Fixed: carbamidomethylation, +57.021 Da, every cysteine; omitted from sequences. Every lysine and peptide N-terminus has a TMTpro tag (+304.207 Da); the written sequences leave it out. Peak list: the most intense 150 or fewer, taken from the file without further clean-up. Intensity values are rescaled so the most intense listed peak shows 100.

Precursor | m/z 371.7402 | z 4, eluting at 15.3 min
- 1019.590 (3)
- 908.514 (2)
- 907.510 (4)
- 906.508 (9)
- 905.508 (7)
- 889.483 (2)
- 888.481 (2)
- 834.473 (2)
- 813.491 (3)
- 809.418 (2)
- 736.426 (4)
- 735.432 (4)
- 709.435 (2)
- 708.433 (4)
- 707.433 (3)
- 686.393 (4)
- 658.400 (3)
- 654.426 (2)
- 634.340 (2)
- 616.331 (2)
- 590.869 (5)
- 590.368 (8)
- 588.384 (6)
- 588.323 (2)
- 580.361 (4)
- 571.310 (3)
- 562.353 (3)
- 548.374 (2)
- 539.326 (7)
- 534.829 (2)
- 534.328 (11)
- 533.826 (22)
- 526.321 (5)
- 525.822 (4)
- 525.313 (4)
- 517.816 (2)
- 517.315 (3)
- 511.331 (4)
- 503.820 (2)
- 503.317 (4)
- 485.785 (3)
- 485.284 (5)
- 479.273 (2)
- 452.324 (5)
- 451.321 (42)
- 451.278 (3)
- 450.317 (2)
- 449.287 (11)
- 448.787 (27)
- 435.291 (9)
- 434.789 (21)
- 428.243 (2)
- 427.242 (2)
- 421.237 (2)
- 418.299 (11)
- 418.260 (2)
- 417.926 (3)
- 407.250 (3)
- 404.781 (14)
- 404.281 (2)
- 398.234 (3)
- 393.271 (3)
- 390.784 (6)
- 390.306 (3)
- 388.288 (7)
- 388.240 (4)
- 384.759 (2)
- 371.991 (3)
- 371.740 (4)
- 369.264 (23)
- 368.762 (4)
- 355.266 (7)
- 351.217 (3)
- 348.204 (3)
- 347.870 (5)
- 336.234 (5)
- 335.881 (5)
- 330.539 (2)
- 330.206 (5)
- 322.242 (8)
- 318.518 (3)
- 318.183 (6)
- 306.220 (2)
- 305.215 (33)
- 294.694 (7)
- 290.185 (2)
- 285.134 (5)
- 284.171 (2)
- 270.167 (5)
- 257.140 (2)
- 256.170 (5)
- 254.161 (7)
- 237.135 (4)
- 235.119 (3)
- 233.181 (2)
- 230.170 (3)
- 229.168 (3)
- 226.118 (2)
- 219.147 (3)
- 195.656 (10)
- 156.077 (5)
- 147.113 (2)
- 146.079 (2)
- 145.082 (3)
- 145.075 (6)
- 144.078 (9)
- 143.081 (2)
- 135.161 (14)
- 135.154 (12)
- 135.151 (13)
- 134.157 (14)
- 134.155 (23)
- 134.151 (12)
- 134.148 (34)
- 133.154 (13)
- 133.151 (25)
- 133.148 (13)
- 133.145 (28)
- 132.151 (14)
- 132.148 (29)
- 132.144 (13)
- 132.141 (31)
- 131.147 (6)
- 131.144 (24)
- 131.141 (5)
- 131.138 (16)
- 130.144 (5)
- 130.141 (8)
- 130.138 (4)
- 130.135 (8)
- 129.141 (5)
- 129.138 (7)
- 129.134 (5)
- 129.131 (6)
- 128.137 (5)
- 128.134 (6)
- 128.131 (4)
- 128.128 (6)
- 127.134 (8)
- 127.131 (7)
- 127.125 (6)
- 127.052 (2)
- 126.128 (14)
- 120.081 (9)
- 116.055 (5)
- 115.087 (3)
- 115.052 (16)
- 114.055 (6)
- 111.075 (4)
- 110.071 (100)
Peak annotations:
y_1+: 451.321
y_2+: 588.384
y_2++: 294.694
y_4+: 813.491
y_4++: 407.250
y_6++: 533.826
b_1+: 418.299
b_3++: 336.234
b_4++: 384.759
b_5++: 448.787
b_6++: 517.315
y_6-NH3++: 525.313
b_3-NH3+: 654.426
a_1+: 390.306
parent++++: 371.740
internal PRP: 351.217
internal PRPQ: 479.273
internal PRPQH: 616.331
H immonium: 110.071
whole tag: 305.215
tag reporter: 126.128
tag reporter: 127.125
tag reporter: 127.131
tag reporter: 127.134
tag reporter: 128.128
tag reporter: 128.131
tag reporter: 128.134
tag reporter: 128.137
tag reporter: 129.131
tag reporter: 129.134
tag reporter: 129.138
tag reporter: 129.141
tag reporter: 130.135
tag reporter: 130.138
tag reporter: 130.141
tag reporter: 130.144
tag reporter: 131.138
tag reporter: 131.141
tag reporter: 131.144
tag reporter: 131.147
tag reporter: 132.141
tag reporter: 132.144
tag reporter: 132.148
tag reporter: 132.151
tag reporter: 133.145
tag reporter: 133.148
tag reporter: 133.151
tag reporter: 133.154
tag reporter: 134.148
tag reporter: 134.151
tag reporter: 134.155
tag reporter: 134.157
tag reporter: 135.151
tag reporter: 135.154
tag reporter: 135.161
H immonium isotope: 111.075
whole tag isotope: 306.220
parent++++ isotope: 371.991
b_5++ isotope: 449.287
y_1+ isotope: 452.324
b_6++ isotope: 517.816
y_6++ isotope: 534.328
y_6++ 2nd isotope: 534.829
First choice: IPRPQHK, 95%
Intensity explained: 65% | Backbone bonds with an ion: 5 of 6 | From protein: Protein unc-93 homolog B1 (UNC93B1, Q9H1C4) | Neutral mass: 1482.932 Da

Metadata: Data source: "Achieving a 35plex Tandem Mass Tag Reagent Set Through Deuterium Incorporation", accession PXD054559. This one is from Homo sapiens. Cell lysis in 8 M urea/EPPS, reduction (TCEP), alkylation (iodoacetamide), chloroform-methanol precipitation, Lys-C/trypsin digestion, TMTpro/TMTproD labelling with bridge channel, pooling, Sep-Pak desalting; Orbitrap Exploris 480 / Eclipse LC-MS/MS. Conditions of this sample: material: cells. Proteolysis: trypsin. Fragmentation was done with HCD.